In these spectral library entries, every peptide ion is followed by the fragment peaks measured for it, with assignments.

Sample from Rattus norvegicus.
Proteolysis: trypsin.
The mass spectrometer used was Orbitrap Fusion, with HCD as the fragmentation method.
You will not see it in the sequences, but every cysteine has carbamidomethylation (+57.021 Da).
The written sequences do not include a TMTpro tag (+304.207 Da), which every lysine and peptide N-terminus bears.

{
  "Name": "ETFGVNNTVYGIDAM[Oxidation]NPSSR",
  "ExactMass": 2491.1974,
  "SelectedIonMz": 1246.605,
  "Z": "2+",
  "peaks": [[138.055, 0.07], [158.092, 0.07, "y1-NH3"], [173.500, 0.24], [175.119, 0.20, "y1"], [204.086, 0.06], [230.170, 0.27], [232.176, 0.06], [233.180, 0.16], [245.124, 0.06, "y2-NH3"], [262.151, 0.09, "y2"], [305.214, 0.21, "cleaved tag"], [332.156, 0.07, "y3-NH3"], [333.164, 0.06], [357.151, 0.08], [404.282, 0.08], [406.262, 0.23, "a1"], [429.209, 0.22, "y4-NH3"], [434.257, 0.75, "b1"], [444.220, 0.15], [446.235, 0.30, "y4"], [451.320, 0.14], [491.279, 0.09], [507.309, 0.08, "a2"], [535.304, 0.40, "b2"], [543.251, 0.19, "y5-NH3"], [560.278, 0.22, "y5"], [584.301, 0.08], [588.857, 0.13], [643.315, 0.11, "y6-CH4SO"], [654.378, 0.22, "a3"], [664.363, 0.08, "b3-H2O"], [671.370, 0.11], [682.372, 0.30, "b3"], [714.352, 1.00, "y7-CH4SO"], [739.393, 0.46, "b4"], [762.424, 0.06], [763.327, 0.06], [778.350, 0.28, "y7"], [810.468, 0.20, "a5"], [810.935, 0.37], [829.378, 0.20, "y8-CH4SO"], [838.461, 0.29, "b5"], [892.990, 0.15], [952.502, 0.13, "b6"], [999.484, 0.21, "y10-CH4SO"], [1021.583, 0.06], [1038.558, 0.07, "a7"], [1063.487, 0.06, "y10"], [1066.547, 0.17, "b7"], [1162.547, 0.21, "y11-CH4SO"], [1167.594, 0.11, "b8"], [1205.599, 0.12], [1206.094, 0.20], [1214.604, 0.81, "parent-CH4SO²⁺"], [1226.544, 0.09, "y11"], [1238.096, 0.09, "parent-NH3²⁺"], [1261.615, 0.13, "y12-CH4SO"], [1266.661, 0.10, "b9"], [1362.665, 0.07, "y13-CH4SO"], [1404.727, 0.06], [1476.702, 0.06, "y14-CH4SO"], [1590.748, 0.13, "y15-CH4SO"], [1746.834, 0.09, "y17-CH4SO"], [1893.904, 0.07, "y18-CH4SO"]]
}
Confidence in the match: 0.99

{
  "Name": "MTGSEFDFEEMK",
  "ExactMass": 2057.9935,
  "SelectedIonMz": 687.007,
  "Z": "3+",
  "peaks": [[120.081, 1.00, "immonium F"], [167.082, 0.06], [186.092, 0.01], [195.077, 0.01], [199.072, 0.04, "int(SE-H2O)"], [213.087, 0.01], [217.082, 0.02, "int(SE)"], [217.097, 0.02], [228.098, 0.02], [230.171, 0.08], [231.098, 0.02, "int(EE-CO)"], [231.113, 0.03], [232.177, 0.02], [233.096, 0.01], [233.180, 0.03], [235.108, 0.13, "int(FD-CO)"], [241.082, 0.05, "int(EE-H2O)"], [245.092, 0.01], [249.124, 0.08, "int(EF-CO)"], [259.093, 0.05, "int(EE)"], [259.108, 0.03, "int(EF-H2O)"], [263.103, 0.12, "int(FD)"], [277.119, 0.07, "int(EF)"], [305.215, 0.08, "cleaved tag"], [332.177, 0.01], [374.135, 0.02, "int(EFD-H2O)"], [382.700, 0.01], [388.288, 0.03], [392.146, 0.02, "int(EFD)"], [396.698, 0.04], [406.161, 0.02, "int(FEE)"], [408.261, 0.05, "a1"], [436.256, 0.18, "b1"], [450.317, 0.02], [451.321, 0.44, "y1"], [518.741, 0.01], [519.293, 0.01, "b2-H2O"], [537.304, 0.08, "b2"], [576.315, 0.02, "b3-H2O"], [582.362, 0.24, "y2"], [594.325, 0.12, "b3"], [653.363, 0.04, "a4"], [663.347, 0.08, "b4-H2O"], [681.357, 0.14, "b4"], [693.394, 0.03, "y3-H2O"], [711.404, 0.12, "y3"], [764.394, 0.02], [782.405, 0.08, "a5"], [792.389, 0.06, "b5-H2O"], [809.396, 0.01], [810.399, 0.34, "b5"], [822.435, 0.02, "y4-H2O"], [840.447, 0.04, "y4"], [929.473, 0.02, "a6"], [957.469, 0.04, "b6"], [1054.485, 0.01, "b7-H2O"], [1071.491, 0.01], [1072.496, 0.26, "b7"]]
}
Confidence in the match: 0.99

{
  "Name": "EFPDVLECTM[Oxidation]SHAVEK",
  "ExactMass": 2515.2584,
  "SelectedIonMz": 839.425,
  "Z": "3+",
  "peaks": [[120.081, 0.06, "immonium F"], [156.077, 0.04], [159.092, 0.04], [173.496, 0.08], [173.501, 0.37], [175.119, 0.10], [197.103, 0.06, "int(SH-CO)"], [209.103, 0.06, "int(HA)"], [213.087, 0.04, "int(PD)"], [225.098, 0.06, "int(SH)"], [230.170, 0.20], [233.180, 0.07], [243.134, 0.05, "int(LE)"], [296.135, 0.06, "int(SHA)"], [305.214, 0.21, "cleaved tag"], [312.155, 0.09, "int(PDV)"], [362.235, 0.04], [376.287, 0.04], [388.288, 0.08], [404.282, 0.09], [406.262, 0.05, "a1"], [434.257, 0.40, "b1"], [444.267, 0.12, "y5²⁺"], [446.740, 0.09], [451.320, 0.45, "y1"], [461.304, 0.12], [503.282, 0.07], [517.366, 0.06], [553.330, 0.05, "a2"], [554.282, 0.05, "int(PDVLE)"], [560.372, 0.16], [561.300, 0.07, "y7²⁺"], [566.346, 0.04], [580.362, 0.34, "y2"], [581.325, 0.34, "b2"], [611.825, 0.04, "y8²⁺"], [619.373, 0.08], [619.874, 1.00], [664.436, 0.05], [679.430, 0.37, "y3"], [738.408, 0.05], [750.467, 0.39, "y4"], [752.426, 0.07], [793.404, 0.38, "b4"], [818.093, 0.11, "parent-CH4SO³⁺"], [851.907, 0.05], [869.908, 0.05], [887.424, 0.07], [887.527, 0.11, "y5"], [892.473, 0.33, "b5"], [936.477, 0.11, "y14-CH4SO²⁺"], [936.963, 0.06], [968.472, 0.04, "y14²⁺"], [974.558, 0.06, "y6"], [1005.556, 0.20, "b6"], [1057.594, 0.06, "y7-CH4SO"], [1078.605, 0.10], [1081.615, 0.07], [1082.617, 0.07], [1083.622, 0.08], [1134.599, 0.18, "b7"], [1146.569, 0.06], [1149.580, 0.05], [1522.823, 0.05]]
}
Confidence in the match: 0.99

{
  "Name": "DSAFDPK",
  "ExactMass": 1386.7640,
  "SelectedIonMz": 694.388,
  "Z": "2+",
  "peaks": [[120.081, 0.02, "immonium F"], [136.076, 0.02], [156.076, 0.02], [173.149, 0.01], [173.501, 0.07], [175.119, 0.07], [183.149, 0.01], [211.144, 0.02], [230.170, 0.17], [232.176, 0.05], [233.180, 0.06], [244.165, 0.02], [248.193, 0.01], [304.211, 0.03], [305.214, 0.14, "cleaved tag"], [319.209, 0.03], [323.225, 0.02], [330.203, 0.01], [348.256, 0.02], [376.230, 0.02], [387.236, 0.04], [388.234, 0.02], [388.287, 0.07], [390.247, 0.02], [392.253, 0.02], [393.256, 0.04], [394.253, 0.03], [404.284, 0.01], [406.262, 0.02], [420.241, 0.19, "b1"], [432.270, 0.07], [451.319, 0.17, "y1"], [461.304, 0.02], [466.298, 0.09], [479.278, 0.02, "a2"], [507.273, 0.04, "b2"], [538.275, 0.01], [538.316, 0.01], [547.370, 0.04], [548.372, 1.00, "y2"], [550.315, 0.03, "a3"], [551.343, 0.02], [578.310, 0.11, "b3"], [579.338, 0.03], [618.843, 0.03], [631.351, 0.01], [635.384, 0.01], [662.357, 0.03], [663.399, 0.05, "y3"], [685.286, 0.02], [685.384, 0.02, "parent-H2O²⁺"], [697.384, 0.03, "a4"], [725.378, 0.08, "b4"], [768.422, 0.02], [810.468, 0.03, "y4"], [822.395, 0.02, "b5-H2O"], [840.405, 0.55, "b5"], [953.501, 0.01], [968.537, 0.02, "y6"], [1226.633, 0.04], [1227.630, 0.04], [1230.641, 0.05], [1231.645, 0.06], [1232.650, 0.08]]
}
Confidence in the match: 0.98

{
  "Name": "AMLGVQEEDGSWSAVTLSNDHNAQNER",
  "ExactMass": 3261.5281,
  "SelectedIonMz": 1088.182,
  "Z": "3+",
  "peaks": [[159.092, 0.90, "immonium W"], [173.501, 0.19], [175.119, 0.25, "y1"], [187.144, 0.08], [230.170, 0.11], [241.082, 0.18, "int(EE-H2O)"], [246.124, 0.06, "int(SW-CO)"], [252.109, 0.09, "int(HN)"], [256.108, 0.08, "int(SW-H2O)"], [258.108, 0.16, "int(QE)"], [259.092, 0.06, "int(EE)"], [274.119, 0.10, "int(SW)"], [304.161, 0.07, "y2"], [305.214, 0.11, "cleaved tag"], [327.144, 0.10], [339.202, 0.11], [348.256, 0.12, "a1"], [376.251, 0.51, "b1"], [388.736, 0.18], [392.246, 0.08], [418.204, 0.15, "y3"], [434.704, 0.07, "y7²⁺"], [451.319, 0.10], [461.304, 0.12], [502.177, 0.07, "int(QEED)"], [507.292, 0.52, "b2"], [517.287, 0.11], [546.263, 0.17, "y4"], [560.372, 0.19], [561.299, 0.10], [568.211, 0.07], [592.755, 0.19, "y10²⁺"], [617.299, 0.28, "y5"], [620.375, 0.46, "b3"], [649.798, 0.06], [677.397, 1.00, "b4"], [691.314, 0.09, "y12-NH3²⁺"], [699.821, 0.12, "y12²⁺"], [702.844, 0.07], [731.342, 0.39, "y6"], [748.469, 0.17, "a5"], [776.465, 0.98, "b5"], [784.874, 0.06, "y14²⁺"], [795.382, 0.14], [795.884, 0.19], [868.401, 0.77, "y7"], [904.523, 0.44, "b6"], [983.428, 0.11, "y8"], [1033.564, 0.25, "b7"], [1097.469, 0.13, "y9"], [1162.607, 0.12, "b8"], [1167.475, 0.07, "y10-NH3"], [1184.502, 0.37, "y10"], [1277.634, 0.14, "b9"], [1297.586, 0.18, "y11"], [1298.588, 0.18, "y11 isotope"], [1334.653, 0.07, "b10"], [1398.632, 0.25, "y12"], [1399.637, 0.39, "y12 isotope"], [1403.677, 0.18, "b11-H2O"], [1421.688, 0.11, "b11"], [1497.701, 0.13, "y13"], [1568.740, 0.09, "y14"], [1656.771, 0.10]]
}
Confidence in the match: 0.99

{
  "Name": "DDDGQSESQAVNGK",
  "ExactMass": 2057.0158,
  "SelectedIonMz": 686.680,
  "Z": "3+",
  "peaks": [[143.118, 0.09], [171.077, 0.09], [172.108, 0.07, "int(QA-CO)"], [181.061, 0.14], [186.088, 0.10, "int(GQ)"], [189.087, 0.12, "int(SE-CO)"], [198.088, 0.14, "int(QS-H2O)"], [199.072, 0.35, "int(SE-H2O)"], [200.103, 0.08, "int(QA)"], [216.098, 0.40, "int(QS)"], [217.082, 0.29, "int(SE)"], [230.171, 0.23], [232.177, 0.08], [233.181, 0.08], [238.082, 0.08], [270.109, 0.09], [286.104, 0.17, "int(SES-H2O)"], [287.135, 0.17, "int(SQA)"], [294.670, 0.06], [304.114, 0.06, "int(SES)"], [305.215, 0.22, "cleaved tag"], [309.120, 0.07], [313.149, 0.08], [323.225, 0.06], [325.652, 0.19], [327.130, 0.10], [344.665, 0.09], [353.670, 0.11], [354.162, 0.15], [388.289, 0.08], [409.187, 0.12], [414.162, 0.07], [418.192, 0.09], [420.242, 0.33, "b1"], [443.697, 0.13], [451.321, 0.21, "y1"], [452.703, 0.48], [461.708, 0.15], [508.342, 0.70, "y2"], [517.225, 0.11], [535.269, 0.43, "b2"], [551.734, 0.08], [605.359, 0.22, "y3-NH3"], [622.385, 1.00, "y3"], [633.355, 0.10], [650.296, 0.70, "b3"], [704.427, 0.13, "y4-NH3"], [706.332, 0.07], [707.317, 0.50, "b4"], [721.454, 0.30, "y4"], [724.345, 0.15], [775.461, 0.07, "y5-NH3"], [792.491, 0.16, "y5"], [807.381, 0.23, "a5"], [817.365, 0.06, "b5-H2O"], [835.376, 0.92, "b5"], [894.415, 0.08, "a6"], [904.399, 0.28, "b6-H2O"], [922.410, 0.23, "b6"], [1023.456, 0.05, "a7"], [1033.439, 0.06, "b7-H2O"], [1051.452, 0.20, "b7"], [1120.472, 0.10, "b8-H2O"], [1138.483, 0.10, "b8"]]
}
Confidence in the match: 0.99